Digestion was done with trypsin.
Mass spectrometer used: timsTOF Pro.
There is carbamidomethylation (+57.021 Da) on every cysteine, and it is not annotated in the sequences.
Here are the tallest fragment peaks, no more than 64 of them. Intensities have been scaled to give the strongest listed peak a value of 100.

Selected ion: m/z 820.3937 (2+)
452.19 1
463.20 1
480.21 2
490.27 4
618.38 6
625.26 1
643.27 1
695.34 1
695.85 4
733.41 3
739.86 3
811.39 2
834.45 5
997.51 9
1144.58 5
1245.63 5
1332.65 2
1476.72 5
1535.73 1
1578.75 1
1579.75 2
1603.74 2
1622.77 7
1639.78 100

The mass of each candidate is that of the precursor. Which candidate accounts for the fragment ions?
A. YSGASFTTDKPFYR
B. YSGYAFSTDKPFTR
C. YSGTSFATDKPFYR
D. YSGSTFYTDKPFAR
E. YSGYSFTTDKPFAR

Best fit: D
The b and y ion matches total 3 for A, 3 for B, 6 for C, 11 for D and 7 for E.

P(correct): 99%
Peak labels: y4 = 490.27; y5 = 618.38; b6 = 643.27; y12^2+ = 695.34; y6 = 733.41; prec-18^2+ = 811.39; y7 = 834.45; y8 = 997.51; y9 = 1144.58; y10 = 1245.63; y11 = 1332.65; y13 = 1476.72; prec = 1639.78